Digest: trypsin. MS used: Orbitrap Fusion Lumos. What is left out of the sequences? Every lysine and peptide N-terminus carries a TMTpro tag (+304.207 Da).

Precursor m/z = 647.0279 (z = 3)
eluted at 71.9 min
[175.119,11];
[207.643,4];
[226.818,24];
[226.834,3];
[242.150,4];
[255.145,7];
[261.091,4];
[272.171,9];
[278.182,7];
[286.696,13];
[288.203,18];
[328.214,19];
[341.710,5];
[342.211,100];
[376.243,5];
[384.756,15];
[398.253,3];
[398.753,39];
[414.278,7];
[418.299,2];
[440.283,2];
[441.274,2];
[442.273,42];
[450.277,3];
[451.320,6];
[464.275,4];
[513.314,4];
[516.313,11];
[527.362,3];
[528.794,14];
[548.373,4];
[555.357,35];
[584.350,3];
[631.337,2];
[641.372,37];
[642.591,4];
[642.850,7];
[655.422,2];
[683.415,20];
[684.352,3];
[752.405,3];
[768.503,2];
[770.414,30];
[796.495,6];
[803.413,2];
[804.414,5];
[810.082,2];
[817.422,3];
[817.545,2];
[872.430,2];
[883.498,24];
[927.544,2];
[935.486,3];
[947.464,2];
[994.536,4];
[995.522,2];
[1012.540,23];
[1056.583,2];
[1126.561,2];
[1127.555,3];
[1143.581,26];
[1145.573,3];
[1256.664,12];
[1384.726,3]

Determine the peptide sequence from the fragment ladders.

The neutral mass is 1938.062 Da for the 3+ precursor at m/z 647.0279.

With water plus a proton (19.018) as the starting point, the y ladder from the C-terminus reads:
y1 175.119: +156.101 = R
y2 272.171: +97.052 = P
y4 513.314: +241.143 = possibly L/I + Q (order not shown)
y5 584.350: +71.036 = A
y6 641.372: +57.022 = G
y7 770.414: +129.042 = E
y8 883.498: +113.084 = L/I
y9 1012.540: +129.042 = E
y10 1143.581: +131.041 = M
y11 1256.664: +113.083 = L/I
y12 1384.726: +128.062 = Q
Gap between the last y ion and the whole peptide (MH+): 554.34 = possibly H + L/I, after taking off the terminal +304.21 (order not shown)

b series, N-terminal residue first, counted from a proton (1.007):
b1 442.273: +441.266 = H with the terminal +304.21
b2 555.357: +113.084 = L/I
b3 683.415: +128.058 = Q
b4 796.495: +113.080 = L/I
b5 927.544: +131.049 = M
b6 1056.583: +129.039 = E

So far the sequence reads HLQLMELEGA<241.143>PR, with masses in place of the unread parts. L = Leu or Ile.

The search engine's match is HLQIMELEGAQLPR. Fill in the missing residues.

- QL: calculated 241.143, observed 241.143
Whole peptide: calculated 1938.068 Da, measured 1938.062.

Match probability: 99%
Marked peaks: y(1) (175.12); internal LQ (242.15); y(2)-17 (255.15); internal ME (261.09); y(2) (272.17); b(2)(2+) (278.18); b(3)(2+) (342.21); b(4)(2+) (398.75); a(1) (414.28); b(1) (442.27); b(5)(2+) (464.28); y(4) (513.31); a(2) (527.36); b(6)(2+) (528.79); b(2) (555.36); y(5) (584.35); y(6) (641.37); a(3) (655.42); b(3) (683.42); y(12)-17(2+) (684.35); y(7)-18 (752.41); a(4) (768.50); y(7) (770.41); b(4) (796.50); y(8) (883.50); b(5) (927.54); y(9)-18 (994.54); y(9)-17 (995.52); y(9) (1012.54); b(6) (1056.58); y(10)-17 (1126.56); y(10) (1143.58); y(11) (1256.66); y(12) (1384.73)